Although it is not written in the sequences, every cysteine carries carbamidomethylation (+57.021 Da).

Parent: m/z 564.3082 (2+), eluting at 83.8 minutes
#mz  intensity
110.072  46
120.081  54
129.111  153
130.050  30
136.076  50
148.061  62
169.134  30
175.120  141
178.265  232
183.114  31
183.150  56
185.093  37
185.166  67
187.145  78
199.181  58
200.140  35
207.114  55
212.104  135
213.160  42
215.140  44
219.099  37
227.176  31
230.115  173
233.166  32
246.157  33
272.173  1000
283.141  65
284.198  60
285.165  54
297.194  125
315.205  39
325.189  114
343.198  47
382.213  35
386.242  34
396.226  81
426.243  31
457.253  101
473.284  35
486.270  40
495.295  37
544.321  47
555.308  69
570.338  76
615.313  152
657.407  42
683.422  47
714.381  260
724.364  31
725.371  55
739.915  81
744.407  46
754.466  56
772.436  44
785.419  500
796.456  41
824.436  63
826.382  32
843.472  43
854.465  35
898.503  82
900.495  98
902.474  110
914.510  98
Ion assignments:
- 175.12: y1
- 187.15: int. TI-CO
- 212.10: b3-H2O
- 215.14: int. TI
- 230.12: b3
- 272.17: y2
- 284.20: int. IAV
- 315.21: a4
- 325.19: b4-H2O
- 343.20: b4
- 396.23: b5-H2O
- 486.27: y4
- 495.30: b6-H2O
- 555.31: precursor-H2O^2
- 615.31: y5
- 714.38: y6
- 785.42: y7
- 898.50: y8
Interpretation: GATIAVEVDPR
Confidence in the match: 0.99
Mass error: +3.2 ppm | Bonds covered: 7 of 10 | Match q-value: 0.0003 | Neutral mass: 1126.602 Da

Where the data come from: Origin (species): Rhizobium etli CFN 42. Sample conditions: strain: CFN42; material: bacteroids from root nodules; setting: symbiosis with Phaseolus vulgaris; time: 18 days post-inoculation. Digestion: trypsin. Instrument: LTQ; fragmentation: HCD.